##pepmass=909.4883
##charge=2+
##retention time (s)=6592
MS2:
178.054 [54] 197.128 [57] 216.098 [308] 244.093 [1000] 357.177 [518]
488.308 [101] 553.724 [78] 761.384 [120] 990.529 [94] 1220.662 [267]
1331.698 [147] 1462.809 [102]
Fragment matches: [(488.308, "y_4"), (1220.662, "y_10"), (244.093, "b_2"), (357.177, "b_3"), (761.384, "b_6"), (216.098, "a_2")]
Best candidate: [Carbamidomethyl]-DALLQYLEQQALEVK (40%)
Precursor neutral mass: 1816.962 Da

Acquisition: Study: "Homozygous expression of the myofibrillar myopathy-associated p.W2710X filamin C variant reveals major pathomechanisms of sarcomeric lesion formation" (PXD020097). The sample analysed here came from Mus musculus. Sample conditions: material: soleus muscle fiber sarcoplasm, laser-microdissected; extract: tryptic digest. Enzyme used for proteolysis: trypsin. The data come from Q Exactive.